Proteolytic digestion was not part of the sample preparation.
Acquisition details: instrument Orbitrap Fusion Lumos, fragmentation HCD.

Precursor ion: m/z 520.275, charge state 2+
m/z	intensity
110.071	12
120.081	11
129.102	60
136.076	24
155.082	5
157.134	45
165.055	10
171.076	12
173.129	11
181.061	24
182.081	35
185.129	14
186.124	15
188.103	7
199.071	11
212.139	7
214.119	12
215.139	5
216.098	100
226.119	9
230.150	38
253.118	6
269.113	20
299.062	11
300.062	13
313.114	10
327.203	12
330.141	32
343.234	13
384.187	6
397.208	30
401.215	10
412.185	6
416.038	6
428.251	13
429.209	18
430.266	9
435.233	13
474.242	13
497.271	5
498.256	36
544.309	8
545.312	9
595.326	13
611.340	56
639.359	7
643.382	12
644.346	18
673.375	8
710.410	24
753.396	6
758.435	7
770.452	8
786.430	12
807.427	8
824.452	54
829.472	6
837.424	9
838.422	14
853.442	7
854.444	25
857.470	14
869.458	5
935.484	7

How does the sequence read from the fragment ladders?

Neutral mass 1038.535 Da (precursor m/z 520.275, 2+).

y series read C-terminus first; origin at water plus a proton (19.018):
y1 182.081: +163.063 = Y
y2 269.113: +87.032 = S
y3 397.208: +128.095 = K
y4 498.256: +101.048 = T
y5 611.340: +113.084 = L/I
y6 710.410: +99.070 = V
y7 824.452: +114.042 = N
Final y -> MH+: 215.09 = tentatively N + T, or Q + S, order unknown

b series | from N-terminus | start H+ (1.007):
b2 216.098: +215.091 = tentatively N + T, or Q + S, order unknown
b3 330.141: +114.043 = N
b4 429.209: +99.068 = V

These singly charged ions give only part of the sequence: <215.091>NVLTKSY. Leu and Ile weigh the same, so both are written L.

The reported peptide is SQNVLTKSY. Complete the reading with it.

215.091 = SQ (calculated 215.091)
Peptide mass: 1038.535 Da (calculated).

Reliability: 0.99
Fragment matches: 136.076 imm(Y), 182.081 y1, 186.124 internal NV-CO, 188.103 a2, 199.071 b2-NH3, 212.139 internal TK-H2O, 214.119 internal NV, 215.139 internal LT, 216.098 b2, 230.150 internal TK, 269.113 y2, 313.114 b3-NH3, 327.203 internal NVL, 330.141 b3, 343.234 internal LTK, 397.208 y3, 401.215 a4, 412.185 b4-NH3, 428.251 internal NVLT, 429.209 b4, 430.266 internal LTKS, 498.256 y4, 611.340 y5, 710.410 y6, 807.427 y7-NH3, 824.452 y7, 935.484 y8-NH3